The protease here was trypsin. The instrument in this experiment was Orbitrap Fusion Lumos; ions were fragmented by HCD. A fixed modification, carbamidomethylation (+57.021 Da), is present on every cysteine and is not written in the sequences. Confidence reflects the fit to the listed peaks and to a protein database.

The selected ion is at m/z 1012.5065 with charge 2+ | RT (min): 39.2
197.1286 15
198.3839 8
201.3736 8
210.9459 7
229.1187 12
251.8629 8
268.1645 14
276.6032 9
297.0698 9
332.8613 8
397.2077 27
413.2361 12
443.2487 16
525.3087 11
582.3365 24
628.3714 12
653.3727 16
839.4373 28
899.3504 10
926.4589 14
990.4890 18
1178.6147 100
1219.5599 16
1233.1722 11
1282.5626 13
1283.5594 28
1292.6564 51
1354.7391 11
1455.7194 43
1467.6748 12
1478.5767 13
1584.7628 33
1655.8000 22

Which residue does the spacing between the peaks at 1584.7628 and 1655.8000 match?
The separation is 71.0372, consistent with alanine (A) at residue mass 71.0371.

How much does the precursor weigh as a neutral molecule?
A neutral mass of 2022.998 Da follows from (m/z − 1.00728) × 2.

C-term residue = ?
Glycine (G)

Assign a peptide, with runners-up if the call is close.
TAPVAEYNPLEGEAGPVRPG
Est. probability: 0.99
Alternative assignments: -

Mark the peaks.
y5 at 525.3087, y6 at 582.3365, y7 at 653.3727, y9 at 839.4373, y12 at 1178.6147, y13 at 1292.6564, y14 at 1455.7194, y15 at 1584.7628, y16 at 1655.8000, b18(2+) at 926.4589, int(PV) at 197.1286, int(APV) at 268.1645, int(PVAE) at 397.2077

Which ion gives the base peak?
The peak at m/z 1178.6147 is y12: the last 12 residues (PLEGEAGPVRPG), charge 1+.

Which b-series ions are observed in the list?
b18.

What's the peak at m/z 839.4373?
That's y9 at m/z 839.4373, in other words the last 9 residues (GEAGPVRPG), charge 1+.

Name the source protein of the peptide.
Uncharacterized protein (CTHT_0044950, G0S987, Chaetomium thermophilum), residues 199 to 218.